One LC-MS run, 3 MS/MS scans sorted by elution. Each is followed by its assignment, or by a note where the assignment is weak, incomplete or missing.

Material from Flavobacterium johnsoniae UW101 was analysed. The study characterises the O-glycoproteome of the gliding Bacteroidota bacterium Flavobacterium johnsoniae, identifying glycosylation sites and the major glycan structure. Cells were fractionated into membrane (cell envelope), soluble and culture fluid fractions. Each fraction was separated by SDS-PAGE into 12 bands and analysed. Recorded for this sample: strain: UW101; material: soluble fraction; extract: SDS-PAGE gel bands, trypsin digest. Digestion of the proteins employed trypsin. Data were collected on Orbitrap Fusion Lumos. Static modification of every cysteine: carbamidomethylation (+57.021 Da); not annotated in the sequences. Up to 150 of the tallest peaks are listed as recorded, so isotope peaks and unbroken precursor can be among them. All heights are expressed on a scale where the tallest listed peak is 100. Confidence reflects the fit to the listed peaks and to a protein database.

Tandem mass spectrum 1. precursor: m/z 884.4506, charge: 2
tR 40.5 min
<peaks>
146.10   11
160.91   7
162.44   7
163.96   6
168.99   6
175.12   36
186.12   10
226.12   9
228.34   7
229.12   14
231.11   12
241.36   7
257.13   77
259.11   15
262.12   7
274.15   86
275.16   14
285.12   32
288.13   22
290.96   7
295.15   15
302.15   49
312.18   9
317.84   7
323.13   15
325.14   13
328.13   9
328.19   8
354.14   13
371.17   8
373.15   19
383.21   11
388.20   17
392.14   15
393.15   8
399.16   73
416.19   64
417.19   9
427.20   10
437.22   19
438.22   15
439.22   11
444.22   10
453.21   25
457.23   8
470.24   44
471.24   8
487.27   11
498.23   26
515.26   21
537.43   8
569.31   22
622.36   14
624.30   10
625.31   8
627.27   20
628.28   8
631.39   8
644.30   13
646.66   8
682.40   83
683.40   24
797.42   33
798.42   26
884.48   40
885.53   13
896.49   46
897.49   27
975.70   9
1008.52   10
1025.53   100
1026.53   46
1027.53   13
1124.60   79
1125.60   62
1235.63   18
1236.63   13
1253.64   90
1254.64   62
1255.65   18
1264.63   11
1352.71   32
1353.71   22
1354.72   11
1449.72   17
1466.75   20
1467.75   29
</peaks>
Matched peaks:
ion	m/z
y1	175.12
y2	312.18
y3	383.21
y4	470.24
y5	569.31
y6	682.40
y7	797.42
y8	896.49
y9	1025.53
y10	1124.60
y11	1253.64
y12	1352.71
y13	1466.75
b2	302.15
b3	416.19
b4	515.26
b5	644.30
y2-NH3	295.15
y4-NH3	453.21
y11-H2O	1235.63
y13-NH3	1449.72
b2-NH3	285.12
b3-NH3	399.16
b4-NH3	498.23
b5-NH3	627.27
a2	274.15
a3	388.20
int. VE	229.12
int. FN	262.12
int. VEV	328.19
int. VEVE	457.23
a2 M+1	275.16
b3 M+1	417.19
y4 M+1	471.24
b5-NH3 M+1	628.28
y6 M+1	683.40
y7 M+1	798.42
y8 M+1	897.49
y9 M+1	1026.53
y9 M+2	1027.53
y10 M+1	1125.60
y11-H2O M+1	1236.63
y11 M+1	1254.64
y11 M+2	1255.65
y12 M+1	1353.71
y12 M+2	1354.72
y13 M+1	1467.75
Possible peptides:
#1 (+26)-QFNVEVEVDIVSAHR | leaning
Observed mass: 1766.887 Da

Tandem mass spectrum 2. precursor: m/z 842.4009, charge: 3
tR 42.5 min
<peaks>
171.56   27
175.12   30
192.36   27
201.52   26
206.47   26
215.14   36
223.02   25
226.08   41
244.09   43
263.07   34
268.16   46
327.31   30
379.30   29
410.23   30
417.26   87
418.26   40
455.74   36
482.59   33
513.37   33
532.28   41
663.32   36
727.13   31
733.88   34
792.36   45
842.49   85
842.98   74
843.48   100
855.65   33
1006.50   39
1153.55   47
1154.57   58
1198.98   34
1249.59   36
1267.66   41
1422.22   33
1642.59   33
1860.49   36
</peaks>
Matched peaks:
ion	m/z
y3	417.26
y4	532.28
y5	663.32
y6	792.36
y8	1006.50
y9	1153.55
y3 M+1	418.26
y9 M+1	1154.57
Possible peptides:
#1 GVDQLM(ox)DEGVAQLFTLEMN(deam)NRK | leaning
Observed mass: 2524.181 Da

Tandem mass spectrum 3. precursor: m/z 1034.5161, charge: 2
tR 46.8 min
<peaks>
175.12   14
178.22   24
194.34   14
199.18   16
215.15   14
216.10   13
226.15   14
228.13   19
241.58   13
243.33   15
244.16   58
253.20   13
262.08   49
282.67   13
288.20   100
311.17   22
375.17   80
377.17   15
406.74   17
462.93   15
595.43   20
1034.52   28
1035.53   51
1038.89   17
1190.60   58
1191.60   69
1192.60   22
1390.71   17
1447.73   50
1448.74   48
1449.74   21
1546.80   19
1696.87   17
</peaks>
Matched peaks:
ion	m/z
y1	175.12
y2	288.20
y10	1190.60
y12	1390.71
y13	1447.73
y14	1546.80
b2	262.08
b3	375.17
b3-CH4SO	311.17
p^2+	1034.52
int. NI	228.13
y10 M+1	1191.60
y10 M+2	1192.60
y13 M+1	1448.74
y13 M+2	1449.74
Possible peptides:
#1 M(ox)NIFVGSLPFSIE(me)EADLR | doubtful
#2 M(ox)NIFVGSLPFSIEE(me)ADLR | doubtful
Same sequence; the site is what is uncertain.
Observed mass: 2067.018 Da